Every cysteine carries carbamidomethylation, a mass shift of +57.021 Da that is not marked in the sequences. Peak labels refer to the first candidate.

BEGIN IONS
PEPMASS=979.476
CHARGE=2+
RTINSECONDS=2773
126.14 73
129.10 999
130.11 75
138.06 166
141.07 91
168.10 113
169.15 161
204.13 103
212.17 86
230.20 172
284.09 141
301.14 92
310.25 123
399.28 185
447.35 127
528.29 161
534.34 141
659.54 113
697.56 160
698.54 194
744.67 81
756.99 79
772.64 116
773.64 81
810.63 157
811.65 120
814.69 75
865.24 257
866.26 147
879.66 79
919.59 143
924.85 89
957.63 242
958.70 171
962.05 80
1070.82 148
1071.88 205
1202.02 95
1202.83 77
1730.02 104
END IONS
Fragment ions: y3 +HYK at 447.35, y4 +S at 534.34, y5 +Y at 697.56, y6 +I at 810.63, y7 +F at 957.63, y8 +L at 1070.82, y14++ at 865.24, b2 +TK at 230.20, y1-H2O at 129.10, b2-H2O at 212.17, y2 or b3-NH3 at 310.25, y7 iso1 at 958.70
Best match: TKPADDEMLFIYSHYK, firm
Share of listed intensity explained: 46%
Precursor neutral mass: 1956.937 Da
Order not shown by the fragments: T1-K2, P3-M8, H14-K16

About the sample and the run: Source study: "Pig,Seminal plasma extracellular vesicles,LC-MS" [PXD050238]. This one is from Sus scrofa domesticus. Sample conditions: strain: Yorkshire; material: seminal plasma extracellular vesicles; extract: ultracentrifugation-isolated vesicles, urea lysis, FASP trypsin digest. The protein sample was treated with trypsin for digestion. Run on Orbitrap Fusion, fragmented with HCD. Fragment masses are of low resolution, good to about 0.5 m/z.